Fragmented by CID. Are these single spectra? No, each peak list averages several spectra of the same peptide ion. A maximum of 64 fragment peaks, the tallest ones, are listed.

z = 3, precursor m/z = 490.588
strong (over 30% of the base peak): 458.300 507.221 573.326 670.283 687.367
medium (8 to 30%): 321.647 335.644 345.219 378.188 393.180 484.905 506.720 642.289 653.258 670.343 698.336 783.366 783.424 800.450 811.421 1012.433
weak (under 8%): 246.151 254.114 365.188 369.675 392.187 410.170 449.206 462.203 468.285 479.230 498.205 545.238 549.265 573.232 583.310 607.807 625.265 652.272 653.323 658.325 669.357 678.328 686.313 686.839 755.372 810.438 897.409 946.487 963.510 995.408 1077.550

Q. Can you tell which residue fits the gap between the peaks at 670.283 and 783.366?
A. Difference 113.083, in line with leucine or isoleucine (L/I) (residue mass 113.084).

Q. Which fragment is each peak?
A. {"y2": 246.151, "y3": 345.219, "y4": 458.300, "y5": 573.326, "y6": 687.367, "y7": 800.450, "y8": 963.510, "y9": 1077.550, "y10^2": 607.807, "y11^2": 658.325, "y12^2": 686.839, "b4": 393.180, "b5": 507.221, "b5^2": 254.114, "b6": 670.283, "b6^2": 335.644, "b7": 783.366, "b7^2": 392.187, "b8": 897.409, "b8^2": 449.206, "b9": 1012.433, "b9^2": 506.720, "y6-H2O": 669.357, "y6-NH3": 670.343, "y7-NH3": 783.424, "y8-NH3": 946.487, "y12-NH3^2": 678.328, "b6-H2O": 652.272, "b6-NH3": 653.258, "b9-NH3": 995.408, "b9-NH3^2": 498.205, "a4": 365.188, "a5": 479.230, "a6": 642.289, "a7": 755.372, "prec-NH3^3": 484.905, "internal GTHN": 410.170}

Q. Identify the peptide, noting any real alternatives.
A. PGTHNYLNDLVAR [0.99]

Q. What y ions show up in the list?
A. y2, y3, y4, y5, y6, y7, y8, y9, y10, y11 and y12.